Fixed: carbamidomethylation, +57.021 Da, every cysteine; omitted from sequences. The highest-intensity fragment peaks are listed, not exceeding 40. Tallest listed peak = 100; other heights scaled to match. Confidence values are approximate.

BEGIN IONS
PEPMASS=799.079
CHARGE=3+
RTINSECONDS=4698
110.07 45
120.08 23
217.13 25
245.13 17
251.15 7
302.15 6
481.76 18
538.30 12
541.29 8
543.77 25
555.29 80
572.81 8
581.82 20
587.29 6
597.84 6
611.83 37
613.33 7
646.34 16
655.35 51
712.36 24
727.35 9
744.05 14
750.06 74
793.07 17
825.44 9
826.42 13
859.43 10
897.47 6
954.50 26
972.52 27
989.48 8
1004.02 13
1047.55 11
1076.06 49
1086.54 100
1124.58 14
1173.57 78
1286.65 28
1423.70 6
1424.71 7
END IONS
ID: FPGSVNSAVLHLSPYVNYQFR
Match probability: 99%
PTMs: none
Calculated monoisotopic mass: 2394.2121 Da
Cleavages seen: 14 of 20
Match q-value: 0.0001
Protein: Neurofascin (Nfasc, P97685)
Species: Rattus norvegicus
Order taken from the database: S7-V9, N17-R21
Peak labels: y5 727.35 | y6 +V 826.42 | y7 +Y 989.48 | y8 +P 1086.54 | y8 2+ 543.77 | y9 +S 1173.57 | y9 2+ 587.29 | y10 +L 1286.65 | y11 2+ +H 712.36 | y15 2+ 897.47 | y16 2+ +N 954.50 | y17 2+ +V 1004.02 | y18 2+ +S 1047.55 | y19 2+ +G 1076.06 | y20 2+ +P 1124.58 | y20 3+ 750.06 | b2 +FP 245.13 | b3 +G 302.15 | b9 859.43 | b10 +L 972.52 | b11 2+ +H 555.29 | b12 2+ +L 611.83 | b13 2+ +S 655.35 | b13-H2O 2+ 646.34 | a2 217.13 | parent-H2O 3+ 793.07 | int. LH 251.15 | H immonium 110.07 | F immonium 120.08

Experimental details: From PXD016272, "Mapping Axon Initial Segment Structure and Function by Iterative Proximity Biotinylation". In terms of species, the sample is from Rattus norvegicus. The digesting enzyme was trypsin. For these spectra the fragmentation method was HCD.